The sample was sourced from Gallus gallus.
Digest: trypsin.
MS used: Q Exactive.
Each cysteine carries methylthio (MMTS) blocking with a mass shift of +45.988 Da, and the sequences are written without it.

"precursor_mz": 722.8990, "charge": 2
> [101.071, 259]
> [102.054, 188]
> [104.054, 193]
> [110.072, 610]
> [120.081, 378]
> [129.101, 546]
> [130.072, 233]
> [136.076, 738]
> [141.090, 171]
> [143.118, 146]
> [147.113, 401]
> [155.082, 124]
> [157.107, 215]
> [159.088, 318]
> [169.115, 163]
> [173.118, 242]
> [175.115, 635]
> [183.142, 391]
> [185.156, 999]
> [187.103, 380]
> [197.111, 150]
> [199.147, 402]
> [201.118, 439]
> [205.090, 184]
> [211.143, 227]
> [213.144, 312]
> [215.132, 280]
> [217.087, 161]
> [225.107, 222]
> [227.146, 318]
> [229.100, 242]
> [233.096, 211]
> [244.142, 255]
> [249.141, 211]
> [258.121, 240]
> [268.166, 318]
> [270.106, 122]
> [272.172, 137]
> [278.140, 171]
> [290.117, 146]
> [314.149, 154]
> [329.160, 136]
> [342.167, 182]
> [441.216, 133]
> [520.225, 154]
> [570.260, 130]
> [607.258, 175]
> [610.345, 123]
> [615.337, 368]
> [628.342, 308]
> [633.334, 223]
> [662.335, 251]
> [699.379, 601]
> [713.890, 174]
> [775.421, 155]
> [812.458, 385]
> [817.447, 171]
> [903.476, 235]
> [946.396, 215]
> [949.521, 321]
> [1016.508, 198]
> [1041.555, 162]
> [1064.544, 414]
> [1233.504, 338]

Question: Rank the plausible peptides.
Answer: {"PLGIDHIAPNIER": 0.99}

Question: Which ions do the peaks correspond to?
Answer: 102.054 is immonium E, 110.072 is immonium H, 157.107 is y1-H2O, 211.143 is b2, 268.166 is b3, 628.342 is y5, 633.334 is b6, 699.379 is y6, 713.890 is parent-H2O++, 812.458 is y7, 817.447 is b8, 949.521 is y8, 1064.544 is y9

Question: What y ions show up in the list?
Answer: y5, y6, y7, y8 and y9.

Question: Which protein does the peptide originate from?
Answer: Heterogeneous nuclear ribonucleoprotein M (HNRNPM, A0A8V1AIA0), residues 508 to 520.

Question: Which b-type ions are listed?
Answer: b2, b3, b6 and b8.

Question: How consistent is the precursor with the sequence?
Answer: 0.0 ppm, based on a calculated m/z of 722.8990.